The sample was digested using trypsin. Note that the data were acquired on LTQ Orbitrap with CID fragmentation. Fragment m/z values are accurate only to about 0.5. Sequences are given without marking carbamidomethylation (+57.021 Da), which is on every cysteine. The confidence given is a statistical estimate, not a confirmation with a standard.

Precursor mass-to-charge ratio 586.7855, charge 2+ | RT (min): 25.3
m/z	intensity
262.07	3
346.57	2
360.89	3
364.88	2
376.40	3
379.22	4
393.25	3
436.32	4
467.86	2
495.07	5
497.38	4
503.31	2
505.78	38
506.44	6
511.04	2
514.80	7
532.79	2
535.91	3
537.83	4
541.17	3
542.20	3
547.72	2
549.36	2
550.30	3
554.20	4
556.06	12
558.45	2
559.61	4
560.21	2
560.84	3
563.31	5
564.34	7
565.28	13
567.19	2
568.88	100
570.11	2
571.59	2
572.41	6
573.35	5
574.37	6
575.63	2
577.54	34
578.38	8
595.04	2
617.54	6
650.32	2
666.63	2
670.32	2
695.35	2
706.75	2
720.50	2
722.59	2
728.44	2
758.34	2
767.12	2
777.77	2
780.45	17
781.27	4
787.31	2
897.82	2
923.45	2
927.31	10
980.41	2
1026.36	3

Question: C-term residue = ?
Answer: Lysine (K)

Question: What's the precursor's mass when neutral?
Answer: From (m/z − 1.00728) × 2 we get 1171.556 Da.

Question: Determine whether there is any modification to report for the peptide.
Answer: No.

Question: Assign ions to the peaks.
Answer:
y2 262.07
b4 393.25
y8-H2O 2+ 505.78
y8 2+ 514.80
b5 556.06
precursor-H2O 2+ 577.54
b6 670.32
y6 780.45
y7 927.31
b9 1026.36

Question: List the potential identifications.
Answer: GSTFYNQLDK (prob. 99%)

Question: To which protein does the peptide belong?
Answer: Mitogen-activated protein kinase, putative (Tb08.10J17.560, Q580Z7), residues 235 to 244.